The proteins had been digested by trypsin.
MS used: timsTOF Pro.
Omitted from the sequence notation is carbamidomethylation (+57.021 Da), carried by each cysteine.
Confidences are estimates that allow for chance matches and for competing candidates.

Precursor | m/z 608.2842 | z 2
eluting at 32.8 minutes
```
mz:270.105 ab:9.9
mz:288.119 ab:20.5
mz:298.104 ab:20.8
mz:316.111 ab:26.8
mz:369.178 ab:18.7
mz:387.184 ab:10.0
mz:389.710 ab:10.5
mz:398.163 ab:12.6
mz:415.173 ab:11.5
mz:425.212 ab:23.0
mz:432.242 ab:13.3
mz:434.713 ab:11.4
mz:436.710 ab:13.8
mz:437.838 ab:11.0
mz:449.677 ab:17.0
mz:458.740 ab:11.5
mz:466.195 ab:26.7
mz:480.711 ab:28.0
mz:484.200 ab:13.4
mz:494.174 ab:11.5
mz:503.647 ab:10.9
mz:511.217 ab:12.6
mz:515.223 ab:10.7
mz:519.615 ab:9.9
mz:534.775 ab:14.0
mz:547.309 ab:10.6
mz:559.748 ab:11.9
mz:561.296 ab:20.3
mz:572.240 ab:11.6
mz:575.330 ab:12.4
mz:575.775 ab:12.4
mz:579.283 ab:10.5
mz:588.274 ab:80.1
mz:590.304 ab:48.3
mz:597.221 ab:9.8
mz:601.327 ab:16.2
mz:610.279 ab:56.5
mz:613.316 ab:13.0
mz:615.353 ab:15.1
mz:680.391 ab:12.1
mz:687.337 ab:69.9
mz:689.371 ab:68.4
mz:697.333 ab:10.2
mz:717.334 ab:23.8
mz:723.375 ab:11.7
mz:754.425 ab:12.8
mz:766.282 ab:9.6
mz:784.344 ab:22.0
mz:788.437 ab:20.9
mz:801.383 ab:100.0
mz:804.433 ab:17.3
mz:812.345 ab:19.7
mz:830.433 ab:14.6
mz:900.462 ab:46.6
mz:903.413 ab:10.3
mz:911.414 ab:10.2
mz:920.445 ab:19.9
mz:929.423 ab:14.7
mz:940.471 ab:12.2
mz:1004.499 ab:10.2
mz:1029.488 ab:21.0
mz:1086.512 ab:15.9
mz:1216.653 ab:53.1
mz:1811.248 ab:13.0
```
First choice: EGEVNVYSYR
Match confidence: 99%
Modifications: none
Molecular formula: C53H78N14O19
Calculated mass: 1214.5568 Da
Error: -2.4 ppm
Matched intensity: 40%
Observed mass: 1214.554 Da
Specificity: one end was not made by the enzyme
Residues whose order the peaks leave open: S8-R10
Peak labels:
* 801.383 = y6
* 588.274 = y4
* 687.337 = y5
* 610.279 = b6-H2O
* 900.462 = y7
* 316.111 = b3
* 425.212 = y3
* 784.344 = y6-NH3
* 1029.488 = y8
* 298.104 = b3-H2O
* 288.119 = a3
* 1086.512 = y9
* 511.217 = b5-H2O
* 415.173 = b4
* 387.184 = a4